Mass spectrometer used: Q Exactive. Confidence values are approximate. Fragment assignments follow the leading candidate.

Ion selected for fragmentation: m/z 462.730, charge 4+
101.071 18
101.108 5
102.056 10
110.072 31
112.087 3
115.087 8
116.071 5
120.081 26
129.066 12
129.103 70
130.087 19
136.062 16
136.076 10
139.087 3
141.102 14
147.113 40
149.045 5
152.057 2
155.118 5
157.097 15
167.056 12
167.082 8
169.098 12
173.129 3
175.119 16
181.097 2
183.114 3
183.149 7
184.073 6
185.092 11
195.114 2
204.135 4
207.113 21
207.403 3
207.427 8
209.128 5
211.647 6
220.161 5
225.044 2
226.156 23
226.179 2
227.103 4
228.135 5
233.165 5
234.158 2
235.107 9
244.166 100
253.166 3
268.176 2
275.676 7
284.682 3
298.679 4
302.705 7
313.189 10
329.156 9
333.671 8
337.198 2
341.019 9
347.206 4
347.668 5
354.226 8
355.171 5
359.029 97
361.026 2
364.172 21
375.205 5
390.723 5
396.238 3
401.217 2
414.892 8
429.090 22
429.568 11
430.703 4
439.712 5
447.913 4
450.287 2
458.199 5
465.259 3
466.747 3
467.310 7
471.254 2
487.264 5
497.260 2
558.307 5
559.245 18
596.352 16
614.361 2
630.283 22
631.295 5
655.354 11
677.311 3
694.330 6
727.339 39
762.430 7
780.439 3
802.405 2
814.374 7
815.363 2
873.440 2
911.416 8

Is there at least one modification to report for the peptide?
Yes, the peptide has phosphorylation on S3.

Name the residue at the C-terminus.
K, lysine.

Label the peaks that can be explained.
147.11: y(1)
244.17: y(2)
802.41: y(7)
873.44: y(8)
694.33: b(5)
347.67: b(5)++
439.71: b(7)++
129.10: y(1)-H2O
130.09: y(1)-NH3
226.16: y(2)-H2O
268.18: b(2)-NH3
354.23: b(3)-H3PO4
467.31: b(4)-H3PO4
234.16: b(4)-H3PO4++
596.35: b(5)-H3PO4
677.31: b(5)-NH3
298.68: b(5)-H3PO4++
347.21: b(6)-H3PO4++
780.44: b(7)-H3PO4
390.72: b(7)-H3PO4++
430.70: b(7)-H2O++
630.28: b(11)-NH3++
101.11: a(1)
329.16: GRD internal
458.20: EGRD internal
102.06: immonium E
112.09: immonium R-NH3

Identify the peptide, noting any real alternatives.
KRS[+79.9663]IEPSPATEGRDPK - near certain

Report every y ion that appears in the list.
y1, y2, y7 and y8.